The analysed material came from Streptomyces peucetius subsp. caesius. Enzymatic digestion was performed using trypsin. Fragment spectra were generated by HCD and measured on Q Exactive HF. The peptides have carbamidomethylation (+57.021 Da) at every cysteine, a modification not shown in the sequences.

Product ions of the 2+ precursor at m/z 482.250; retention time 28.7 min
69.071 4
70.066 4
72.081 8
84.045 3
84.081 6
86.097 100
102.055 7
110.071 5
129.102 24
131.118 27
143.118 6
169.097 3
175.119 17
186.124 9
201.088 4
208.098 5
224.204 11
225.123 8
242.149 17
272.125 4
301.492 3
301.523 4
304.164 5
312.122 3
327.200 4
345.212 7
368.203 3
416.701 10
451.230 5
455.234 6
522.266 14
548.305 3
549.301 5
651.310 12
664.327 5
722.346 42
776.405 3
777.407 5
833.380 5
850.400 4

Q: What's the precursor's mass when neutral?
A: Mass (neutral) 962.485 Da, computed as (m/z − 1.00728) × 2.

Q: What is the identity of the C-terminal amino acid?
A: Residue: arginine (R).

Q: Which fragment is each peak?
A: 175.119 y1, 304.164 y2, 451.230 y3, 522.266 y4, 651.310 y5, 722.346 y6, 850.400 y7, 242.149 b2, 833.380 y7-NH3, 416.701 y7-H2O²⁺, 225.123 b2-NH3, 201.088 internal AE, 272.125 internal AEA, 84.045 imm E-H2O, 86.097 imm L/I, 102.055 imm E

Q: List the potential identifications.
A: IQAEAFER
Estimated confidence: 99%
Close rivals: nothing close

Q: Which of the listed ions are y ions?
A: y1, y2, y3, y4, y5, y6 and y7.

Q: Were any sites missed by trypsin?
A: Missed sites: 0.